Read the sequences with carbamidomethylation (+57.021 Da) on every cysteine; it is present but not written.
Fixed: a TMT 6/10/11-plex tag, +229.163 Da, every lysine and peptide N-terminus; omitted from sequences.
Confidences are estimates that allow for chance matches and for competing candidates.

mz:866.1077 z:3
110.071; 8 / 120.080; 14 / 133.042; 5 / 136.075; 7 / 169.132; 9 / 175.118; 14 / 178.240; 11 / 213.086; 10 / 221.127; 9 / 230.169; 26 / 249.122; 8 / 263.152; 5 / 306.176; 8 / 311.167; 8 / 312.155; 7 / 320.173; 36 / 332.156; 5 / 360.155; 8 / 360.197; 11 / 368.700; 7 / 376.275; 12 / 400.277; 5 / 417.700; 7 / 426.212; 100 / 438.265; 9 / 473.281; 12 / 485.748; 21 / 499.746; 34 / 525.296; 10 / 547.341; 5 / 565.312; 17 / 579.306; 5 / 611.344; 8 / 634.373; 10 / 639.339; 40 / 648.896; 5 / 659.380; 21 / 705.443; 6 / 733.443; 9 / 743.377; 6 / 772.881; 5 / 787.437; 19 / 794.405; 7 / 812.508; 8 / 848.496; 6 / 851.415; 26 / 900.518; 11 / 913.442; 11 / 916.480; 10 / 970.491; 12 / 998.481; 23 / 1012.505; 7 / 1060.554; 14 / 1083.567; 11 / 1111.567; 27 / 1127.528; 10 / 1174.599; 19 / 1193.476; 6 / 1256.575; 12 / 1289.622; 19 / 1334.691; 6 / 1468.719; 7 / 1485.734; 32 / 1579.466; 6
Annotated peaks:
175.12	y_1 +R
360.20	y_3 +GQ
473.28	y_4 +L
659.38	y_6 +SV
787.44	y_7 +Q
900.52	y_8 +L
1060.55	y_9 +C
1174.60	y_10 +N
1289.62	y_11 +D
1485.73	y_13 +PV
743.38	y_13^2+
438.27	b_2 +AH
525.30	b_3 +S
263.15	b_3^2+
639.34	b_4 +N
320.17	b_4^2+
368.70	b_5^2+ +P
851.42	b_6 +D
426.21	b_6^2+
998.48	b_7 +F
499.75	b_7^2+
1111.57	b_8 +L
1468.72	y_13-NH3
970.49	y_17-H2O^2+
311.17	b_4-H2O^2+
417.70	b_6-NH3^2+
611.34	a_4
1083.57	a_8
213.09	internal PD
312.16	internal PVD
360.16	internal PDF
110.07	imm. H
120.08	imm. F
133.04	imm. C(cam)
230.17	tag ion
Best hit: AHSNPDFLPVDNCLQSVLGQR (prob. 99%)
Elemental formula: C109[13C]4H179N32[15N]O35S
Precursor error: -2.1 ppm
Explained intensity: 72%
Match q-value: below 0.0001
Taxon: Felis catus
Neutral mass: 2595.301 Da
Order taken from the database: A1-H2, P9-V10, S16-V17, G19-Q20

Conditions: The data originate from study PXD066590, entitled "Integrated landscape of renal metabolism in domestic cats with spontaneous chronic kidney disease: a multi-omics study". The sample was sourced from Felis catus. The sample: material: kidney cortex. The digest was prepared with trypsin. For these measurements the instrument was Orbitrap Fusion Lumos.